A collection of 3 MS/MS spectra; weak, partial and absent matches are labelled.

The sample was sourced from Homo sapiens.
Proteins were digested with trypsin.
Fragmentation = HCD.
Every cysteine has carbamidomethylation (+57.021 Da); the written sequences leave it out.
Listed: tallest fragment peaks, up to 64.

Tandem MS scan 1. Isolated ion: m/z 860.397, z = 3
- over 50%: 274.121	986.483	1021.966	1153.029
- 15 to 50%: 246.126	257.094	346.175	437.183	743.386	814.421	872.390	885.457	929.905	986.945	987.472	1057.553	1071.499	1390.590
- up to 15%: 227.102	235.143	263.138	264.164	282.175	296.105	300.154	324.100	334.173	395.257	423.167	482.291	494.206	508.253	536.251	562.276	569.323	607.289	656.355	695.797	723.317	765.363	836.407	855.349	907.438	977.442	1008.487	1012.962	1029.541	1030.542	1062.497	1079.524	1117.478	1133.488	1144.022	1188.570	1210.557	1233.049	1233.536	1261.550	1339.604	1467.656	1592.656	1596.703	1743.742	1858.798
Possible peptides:
#1 LCYVALDFEQ[+0.9840]EMATVASSSSLEK, probability 45%
#2 LCYVALDFEQEMATVASSSSLEK isolated at M+1, probability 15%
#3 something else, probability 40%
Measured neutral mass: 2578.169 Da
Peak assignments, assuming the first: {"986.945": "y18(2+)", "274.121": "b2 +LC", "437.183": "b3 +Y", "536.251": "b4 +V", "607.289": "b5 +A", "246.126": "a2", "508.253": "a4", "300.154": "int. ALD", "334.173": "int. YVA", "423.167": "int. CYV", "494.206": "int. CYVA"}

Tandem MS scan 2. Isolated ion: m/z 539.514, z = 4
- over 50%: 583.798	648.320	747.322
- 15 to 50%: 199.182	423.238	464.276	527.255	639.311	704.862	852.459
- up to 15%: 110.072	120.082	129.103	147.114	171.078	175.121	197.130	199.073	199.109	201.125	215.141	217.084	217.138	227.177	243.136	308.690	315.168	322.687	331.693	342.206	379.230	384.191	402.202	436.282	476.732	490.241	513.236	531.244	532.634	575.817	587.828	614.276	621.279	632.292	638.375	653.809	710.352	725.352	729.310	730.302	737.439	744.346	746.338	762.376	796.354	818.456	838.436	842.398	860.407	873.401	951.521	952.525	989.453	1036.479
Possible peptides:
#1 KGESQ[+0.9840]TDIEITREEDFTR, probability 99%
Measured neutral mass: 2154.027 Da
Peak assignments: {"175.121": "y1 +R", "423.238": "y3 +FT", "796.354": "y6 +EED", "476.732": "y7(2+) +R", "527.255": "y8(2+) +T", "583.798": "y9(2+) +I", "648.320": "y10(2+) +E", "704.862": "y11(2+) +I", "762.376": "y12(2+) +D", "315.168": "b3 +KGE", "402.202": "b4 +S", "531.244": "b5 +Q[+0.9840]", "632.292": "b6 +T", "747.322": "b7 +D", "860.407": "b8 +I", "989.453": "b9 +E", "1036.479": "y8-NH3", "639.311": "y10-H2O(2+)", "384.191": "b4-H2O", "513.236": "b5-H2O", "729.310": "b7-H2O", "842.398": "b8-H2O", "197.130": "int. IT-H2O", "199.073": "int. ES-H2O", "215.141": "int. IT", "217.084": "int. ES", "243.136": "int. IE", "120.082": "immonium F"}

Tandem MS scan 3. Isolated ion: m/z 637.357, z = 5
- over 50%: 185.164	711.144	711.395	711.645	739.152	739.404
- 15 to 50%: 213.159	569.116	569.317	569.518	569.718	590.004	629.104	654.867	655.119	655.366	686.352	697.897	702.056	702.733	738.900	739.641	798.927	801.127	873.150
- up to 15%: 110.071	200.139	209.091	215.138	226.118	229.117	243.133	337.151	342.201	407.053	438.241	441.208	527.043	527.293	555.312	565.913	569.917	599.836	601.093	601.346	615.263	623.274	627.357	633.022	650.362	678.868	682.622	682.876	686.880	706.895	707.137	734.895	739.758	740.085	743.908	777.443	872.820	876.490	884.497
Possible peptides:
#1 LVEPQSQALLHAQPIISIRVWGVGRDSGR, probability 90%
Measured neutral mass: 3181.749 Da
Peak assignments: {"884.497": "y16(2+)", "590.004": "y16(3+)", "702.056": "y19(3+) +HAQ", "739.758": "y20(3+) +L", "777.443": "y21(3+) +L", "801.127": "y22(3+) +A", "872.820": "y24(3+) +SQ", "569.116": "y26(5+) +PQ", "213.159": "b2 +LV", "342.201": "b3 +E", "209.091": "y4-NH3(2+)", "599.836": "b11-H2O(2+)", "185.164": "a2", "110.071": "immonium H", "569.317": "y26(5+) 13C", "569.518": "y26(5+) 13C2", "569.718": "y26(5+) 13C3", "873.150": "y24(3+) 13C"}